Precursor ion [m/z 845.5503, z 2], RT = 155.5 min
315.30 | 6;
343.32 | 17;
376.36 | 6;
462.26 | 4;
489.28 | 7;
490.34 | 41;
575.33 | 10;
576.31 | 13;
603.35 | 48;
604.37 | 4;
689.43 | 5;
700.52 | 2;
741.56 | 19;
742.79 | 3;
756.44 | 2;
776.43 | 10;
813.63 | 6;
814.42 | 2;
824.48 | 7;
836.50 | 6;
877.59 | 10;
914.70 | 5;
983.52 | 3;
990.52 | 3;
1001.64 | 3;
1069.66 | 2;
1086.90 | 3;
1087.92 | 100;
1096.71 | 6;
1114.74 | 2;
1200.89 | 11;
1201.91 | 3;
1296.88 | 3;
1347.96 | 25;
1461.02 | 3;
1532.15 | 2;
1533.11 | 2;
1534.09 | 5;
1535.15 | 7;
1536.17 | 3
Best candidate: (tmt)-IFLPITSISLK(tmt)
Probability correct: 99%
Calculated mass: 1689.0846 Da
Taxon: Paratrimastix pyriformis
Fragment matches: 315.30 = a1 | 343.32 = b1 | 376.36 = y1 | 462.26 = a2 | 489.28 = y2 | 490.34 = b2 | 575.33 = a3 | 576.31 = y3 | 603.35 = b3 | 604.37 = b3 13C | 689.43 = y4 | 700.52 = b4 | 776.43 = y5 | 813.63 = b5 | 836.50 = prec-H2O++ | 877.59 = y6 | 914.70 = b6 | 983.52 = b7-H2O | 990.52 = y7 | 1001.64 = b7 | 1069.66 = y8-H2O | 1086.90 = a8 | 1087.92 = y8 | 1096.71 = b8-H2O | 1114.74 = b8 | 1200.89 = y9 | 1296.88 = b10-H2O | 1347.96 = y10

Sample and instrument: The sample was obtained from Paratrimastix pyriformis. The sample was digested using trypsin. Instrument: Orbitrap Fusion; fragmentation: CID. Fragments were measured at unit resolution, so match them within 0.5 m/z.